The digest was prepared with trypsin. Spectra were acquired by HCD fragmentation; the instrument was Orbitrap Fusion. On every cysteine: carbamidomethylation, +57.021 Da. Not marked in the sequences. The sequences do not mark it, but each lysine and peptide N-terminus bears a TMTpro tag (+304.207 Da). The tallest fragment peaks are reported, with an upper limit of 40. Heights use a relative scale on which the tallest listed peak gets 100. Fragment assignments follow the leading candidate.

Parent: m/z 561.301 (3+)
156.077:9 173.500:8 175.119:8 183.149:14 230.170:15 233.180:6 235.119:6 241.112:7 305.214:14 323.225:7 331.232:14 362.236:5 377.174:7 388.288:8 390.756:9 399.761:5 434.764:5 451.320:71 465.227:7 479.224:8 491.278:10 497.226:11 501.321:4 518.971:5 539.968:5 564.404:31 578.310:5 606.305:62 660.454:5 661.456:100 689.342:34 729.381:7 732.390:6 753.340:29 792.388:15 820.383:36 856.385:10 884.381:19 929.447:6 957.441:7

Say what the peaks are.
451.320 = y1 +K, 564.404 = y2 +L, 661.456 = y3 +P, 331.232 = y3(2+), 399.761 = y4(2+) +H, 362.236 = b1 +G, 491.278 = b2 +E, 606.305 = b3 +D, 753.340 = b4 +M[Oxidation], 884.381 = b5 +M, 689.342 = b4-CH4SO, 820.383 = b5-CH4SO, 957.441 = b6-CH4SO, 578.310 = a3, 856.385 = a5, 539.968 = precursor-CH4SO(3+), 235.119 = internal HP, 305.214 = tag ion

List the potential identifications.
1) GEDM[Oxidation]MHPLK (near certain, 99%)

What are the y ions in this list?
y1, y2, y3 and y4.

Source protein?
DnaJ homolog subfamily A member 2 (Dnaja2, O35824), residues 113 to 121.

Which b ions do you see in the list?
b1, b2, b3, b4 and b5.